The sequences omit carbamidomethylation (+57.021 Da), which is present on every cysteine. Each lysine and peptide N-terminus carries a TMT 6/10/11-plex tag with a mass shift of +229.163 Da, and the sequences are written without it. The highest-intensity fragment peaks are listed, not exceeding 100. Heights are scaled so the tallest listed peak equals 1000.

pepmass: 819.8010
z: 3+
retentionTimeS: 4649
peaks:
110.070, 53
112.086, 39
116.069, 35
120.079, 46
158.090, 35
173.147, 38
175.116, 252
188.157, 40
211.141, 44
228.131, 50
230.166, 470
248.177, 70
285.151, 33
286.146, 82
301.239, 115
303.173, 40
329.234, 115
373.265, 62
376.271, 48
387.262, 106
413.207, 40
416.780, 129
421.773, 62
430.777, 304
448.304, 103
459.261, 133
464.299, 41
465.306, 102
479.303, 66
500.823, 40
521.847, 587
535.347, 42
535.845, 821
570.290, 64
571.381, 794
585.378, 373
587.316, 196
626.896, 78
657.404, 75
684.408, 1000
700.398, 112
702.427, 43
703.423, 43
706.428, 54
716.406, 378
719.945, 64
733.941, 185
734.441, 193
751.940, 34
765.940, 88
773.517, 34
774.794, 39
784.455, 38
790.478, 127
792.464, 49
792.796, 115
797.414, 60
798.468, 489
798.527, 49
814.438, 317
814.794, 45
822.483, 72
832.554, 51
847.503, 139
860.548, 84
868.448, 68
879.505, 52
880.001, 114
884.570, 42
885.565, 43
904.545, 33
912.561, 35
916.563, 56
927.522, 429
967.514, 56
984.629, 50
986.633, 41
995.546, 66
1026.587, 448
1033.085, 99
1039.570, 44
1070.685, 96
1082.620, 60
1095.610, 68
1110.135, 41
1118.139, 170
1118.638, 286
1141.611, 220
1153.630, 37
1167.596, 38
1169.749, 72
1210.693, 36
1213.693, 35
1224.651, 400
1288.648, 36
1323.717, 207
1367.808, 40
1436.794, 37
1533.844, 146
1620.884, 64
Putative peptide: VSKSPLVM[+15.9949]DVLNIQGVQR (confident)
Precursor error: -15.4 ppm; Cleavages seen: 15 of 17; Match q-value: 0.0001; Protein match: Cytoplasmic dynein 1 heavy chain 1 (Dync1h1, Q9JHU4); Protein's organism: Mus musculus
Peak labels: 112.086: imm(R-NH3), 158.090: y1-NH3, 175.116: y1, 230.166: intact tag, 285.151: int(QGV), 286.146: y2-NH3, 301.239: a1, 303.173: y2, 329.234: b1, 387.262: b3 2+, 413.207: int(NIQG), 421.773: b4-H2O 2+, 430.777: b4 2+, 459.261: y4, 479.303: b5 2+, 535.845: b6 2+, 570.290: y5-NH3, 585.378: b7 2+, 587.316: y5, 700.398: y6, 716.406: b9 2+, 765.940: b10 2+, 773.517: b3, 797.414: y7-NH3, 798.468: parent-CH4SO 3+, 814.438: y7, 822.483: b11 2+, 832.554: a4, 860.548: b4, 879.505: b12 2+, 927.522: y8, 1026.587: y9, 1070.685: b6, 1141.611: y10, 1169.749: b7, 1224.651: y11-CH4SO, 1288.648: y11, 1323.717: y12-CH4SO, 1367.808: b9-CH4SO, 1436.794: y13-CH4SO, 1533.844: y14-CH4SO, 1620.884: y15-CH4SO

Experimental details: Species: Mus musculus. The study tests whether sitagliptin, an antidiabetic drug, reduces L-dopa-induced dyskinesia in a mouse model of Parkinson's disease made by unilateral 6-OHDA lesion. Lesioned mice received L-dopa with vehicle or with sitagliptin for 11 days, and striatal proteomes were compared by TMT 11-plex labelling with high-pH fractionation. Experimental condition: run type: fraction series; material: striatum; mixed conditions: vehicle + L-dopa and sitagliptin + L-dopa; fraction: fraction 01. The peptides result from digestion with trypsin. Instrument: Orbitrap Exploris 240 (fragmentation by HCD).